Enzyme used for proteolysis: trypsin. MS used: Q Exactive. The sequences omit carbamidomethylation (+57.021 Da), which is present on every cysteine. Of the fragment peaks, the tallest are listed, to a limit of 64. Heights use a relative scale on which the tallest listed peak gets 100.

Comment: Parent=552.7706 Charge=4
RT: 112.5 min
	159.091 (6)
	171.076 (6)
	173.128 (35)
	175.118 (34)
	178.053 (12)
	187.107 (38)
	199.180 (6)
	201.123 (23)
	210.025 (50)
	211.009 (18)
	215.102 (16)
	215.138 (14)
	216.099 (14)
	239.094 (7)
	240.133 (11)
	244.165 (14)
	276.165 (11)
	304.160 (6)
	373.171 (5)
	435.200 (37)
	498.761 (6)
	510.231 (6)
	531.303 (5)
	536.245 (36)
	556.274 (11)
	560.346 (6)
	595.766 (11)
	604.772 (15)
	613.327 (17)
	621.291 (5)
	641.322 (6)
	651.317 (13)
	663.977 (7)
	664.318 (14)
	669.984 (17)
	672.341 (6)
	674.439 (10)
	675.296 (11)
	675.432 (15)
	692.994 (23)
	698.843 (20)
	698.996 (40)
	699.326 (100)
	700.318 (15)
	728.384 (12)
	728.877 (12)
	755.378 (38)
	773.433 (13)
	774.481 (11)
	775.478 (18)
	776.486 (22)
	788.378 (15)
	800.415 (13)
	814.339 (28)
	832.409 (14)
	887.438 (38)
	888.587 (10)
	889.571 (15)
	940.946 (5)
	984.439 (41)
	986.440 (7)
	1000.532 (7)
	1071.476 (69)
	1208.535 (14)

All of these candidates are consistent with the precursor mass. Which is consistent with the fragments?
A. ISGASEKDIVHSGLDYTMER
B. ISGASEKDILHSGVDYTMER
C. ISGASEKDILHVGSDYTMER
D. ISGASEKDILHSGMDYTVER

A

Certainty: 0.99
Assigned peaks:
173.13 a(2)
175.12 y(1)
201.12 b(2)
216.10 int(SGA)
240.13 b(3)-H2O
304.16 y(2)
373.17 int(EKD)
435.20 y(3)
536.25 y(4)
595.77 y(10)-H2O++
604.77 y(10)++
641.32 b(13)++
669.98 y(18)+++
699.00 y(19)+++
755.38 b(15)++
788.38 b(8)
814.34 y(6)
832.41 y(14)++
887.44 b(17)++
984.44 y(8)
1000.53 b(10)
1071.48 y(9)
1208.54 y(10)